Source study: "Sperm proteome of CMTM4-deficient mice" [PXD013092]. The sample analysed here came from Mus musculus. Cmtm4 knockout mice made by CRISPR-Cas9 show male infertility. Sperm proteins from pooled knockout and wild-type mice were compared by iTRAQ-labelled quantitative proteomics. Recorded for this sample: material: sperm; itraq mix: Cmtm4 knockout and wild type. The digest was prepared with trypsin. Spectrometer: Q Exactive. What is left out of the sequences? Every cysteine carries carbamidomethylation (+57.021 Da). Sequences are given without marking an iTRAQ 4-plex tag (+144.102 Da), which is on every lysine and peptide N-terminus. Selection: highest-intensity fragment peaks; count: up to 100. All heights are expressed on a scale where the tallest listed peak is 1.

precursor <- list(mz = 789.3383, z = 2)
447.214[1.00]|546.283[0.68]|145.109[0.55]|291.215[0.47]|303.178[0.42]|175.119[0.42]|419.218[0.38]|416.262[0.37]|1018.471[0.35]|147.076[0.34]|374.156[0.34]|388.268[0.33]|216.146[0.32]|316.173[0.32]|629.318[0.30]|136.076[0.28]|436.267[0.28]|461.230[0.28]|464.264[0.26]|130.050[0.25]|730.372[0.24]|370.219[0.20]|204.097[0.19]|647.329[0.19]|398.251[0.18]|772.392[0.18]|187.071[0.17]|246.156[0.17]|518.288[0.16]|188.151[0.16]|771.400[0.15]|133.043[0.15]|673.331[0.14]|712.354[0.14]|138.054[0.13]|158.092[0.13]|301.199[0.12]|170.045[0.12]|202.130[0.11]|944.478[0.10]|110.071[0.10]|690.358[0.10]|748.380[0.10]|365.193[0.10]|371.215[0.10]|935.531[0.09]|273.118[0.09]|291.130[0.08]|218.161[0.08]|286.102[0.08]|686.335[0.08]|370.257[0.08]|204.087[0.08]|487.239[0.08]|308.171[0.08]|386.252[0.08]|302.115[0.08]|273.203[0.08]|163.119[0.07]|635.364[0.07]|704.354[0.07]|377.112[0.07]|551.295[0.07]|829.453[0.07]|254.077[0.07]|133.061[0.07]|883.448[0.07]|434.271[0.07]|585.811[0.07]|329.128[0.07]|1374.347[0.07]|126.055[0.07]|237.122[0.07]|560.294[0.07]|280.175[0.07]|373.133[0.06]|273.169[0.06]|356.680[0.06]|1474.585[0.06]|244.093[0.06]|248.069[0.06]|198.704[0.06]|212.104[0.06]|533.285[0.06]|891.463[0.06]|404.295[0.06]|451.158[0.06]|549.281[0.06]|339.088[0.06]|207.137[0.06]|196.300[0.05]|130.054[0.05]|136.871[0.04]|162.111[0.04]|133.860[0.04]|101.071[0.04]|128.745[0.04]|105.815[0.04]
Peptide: GNMVTTYTDCSGQ
Chance of being right: 99%
Runners-up: n/a
Calculated mass: 1576.6619 Da; Share of listed intensity explained: 38%; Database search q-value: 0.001; Protein: DnaJ homolog subfamily B member 9 (Dnajb9, Q9QYI6); Species: Mus musculus; Measured neutral mass: 1576.662 Da; Order taken from the database: Y7-D9
Assigned peaks: 101.071 Q immonium, 130.050 y_1-NH3, 133.043 C(cam) immonium, 136.076 Y immonium, 145.109 cleaved tag, 147.076 y_1, 187.071 y_2-NH3, 202.130 b_1, 204.097 y_2, 273.118 y_3-H2O, 291.130 y_3, 316.173 b_2, 377.112 int. TDC, 419.218 a_3, 447.214 b_3, 451.158 y_4, 518.288 a_4, 546.283 b_4, 629.318 b_5-H2O, 647.329 b_5, 730.372 b_6-H2O, 748.380 b_6